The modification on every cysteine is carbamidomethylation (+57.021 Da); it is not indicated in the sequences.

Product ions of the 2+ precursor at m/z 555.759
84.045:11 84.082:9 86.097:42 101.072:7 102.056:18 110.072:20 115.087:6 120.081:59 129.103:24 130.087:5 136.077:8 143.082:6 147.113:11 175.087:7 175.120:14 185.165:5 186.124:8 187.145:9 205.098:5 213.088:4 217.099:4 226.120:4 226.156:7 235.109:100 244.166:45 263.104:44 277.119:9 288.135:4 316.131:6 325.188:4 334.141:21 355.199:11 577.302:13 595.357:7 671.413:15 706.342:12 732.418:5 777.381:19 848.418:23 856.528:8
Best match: DFAAEGFEPK, near certain
Mods: none | Molecular formula: C51H71N11O17 | Intensity explained: 73% | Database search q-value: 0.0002 | Source protein: Serine--tRNA ligase (serS, A0ABY3Z2B6) | Organism: Streptomyces rimosus | Measured neutral mass: 1109.503 Da
Peak labels: 147.11 is y1, 244.17 is y2, 577.30 is y5, 706.34 is y6, 777.38 is y7, 848.42 is y8, 263.10 is b2, 334.14 is b3, 129.10 is y1-H2O, 130.09 is y1-NH3, 226.16 is y2-H2O, 355.20 is y3-H2O, 316.13 is b3-H2O, 235.11 is a2, 115.09 is int AA-CO, 143.08 is int AA, 205.10 is int GF, 277.12 is int FE, 84.05 is imm E-H2O, 84.08 is imm K-NH3, 102.06 is imm E, 120.08 is imm F

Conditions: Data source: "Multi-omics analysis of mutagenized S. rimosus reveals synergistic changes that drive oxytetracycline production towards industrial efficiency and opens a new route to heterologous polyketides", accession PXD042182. The sample was prepared from Streptomyces rimosus subsp. rimosus. Experimental condition: material: cells. Enzyme: trypsin. The mass spectrometer was Q Exactive HF. Peaks come from MaxQuant's processed lists, in which most multiply charged fragments are given as 1+.